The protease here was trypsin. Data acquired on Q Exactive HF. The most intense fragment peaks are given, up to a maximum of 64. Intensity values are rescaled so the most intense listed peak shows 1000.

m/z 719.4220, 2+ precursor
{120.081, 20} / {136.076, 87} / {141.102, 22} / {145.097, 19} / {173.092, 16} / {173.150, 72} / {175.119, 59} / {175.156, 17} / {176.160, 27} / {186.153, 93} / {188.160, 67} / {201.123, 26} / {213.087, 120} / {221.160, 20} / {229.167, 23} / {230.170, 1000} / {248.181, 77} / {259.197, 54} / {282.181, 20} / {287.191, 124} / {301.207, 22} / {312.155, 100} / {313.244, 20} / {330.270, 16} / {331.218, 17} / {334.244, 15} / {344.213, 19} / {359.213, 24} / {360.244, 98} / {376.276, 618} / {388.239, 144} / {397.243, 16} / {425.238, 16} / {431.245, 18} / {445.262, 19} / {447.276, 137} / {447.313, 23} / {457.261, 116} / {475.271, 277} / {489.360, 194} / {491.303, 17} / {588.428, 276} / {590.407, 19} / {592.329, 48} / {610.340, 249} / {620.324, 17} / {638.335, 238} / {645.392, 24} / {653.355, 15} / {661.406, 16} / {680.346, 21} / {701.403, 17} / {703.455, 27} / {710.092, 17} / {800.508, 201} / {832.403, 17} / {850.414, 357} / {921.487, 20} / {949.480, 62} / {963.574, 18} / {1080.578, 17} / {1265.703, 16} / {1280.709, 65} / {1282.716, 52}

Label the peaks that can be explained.
y1 (376.276), y2 (489.360), y3 (588.428), y4 (703.455), y5 (800.508), y6 (963.574), b1 (287.191), b2 (388.239), b3 (475.271), b4 (638.335), b6 (850.414), b7 (949.480), b3-H2O (457.261), b4-H2O (620.324), b6-H2O (832.403), a1 (259.197), a2 (360.244), a3 (447.276), a4 (610.340), a7 (921.487), PD internal (213.087), PDV internal (312.155), PDVL internal (425.238), Imm-Y (136.076), whole tag (230.170)

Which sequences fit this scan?
[TMT6plex]-GTSYPDVLK[TMT6plex]
ID confidence: 0.99

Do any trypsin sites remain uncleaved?
There are none.

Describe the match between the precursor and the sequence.
Calculation gives m/z 719.4213, hence an error of +1.0 ppm.

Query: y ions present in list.
y1, y2, y3, y4, y5 and y6.

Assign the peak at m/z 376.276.
The annotation at m/z 376.276 is y1, which stands for the last residue (K), charge 1+.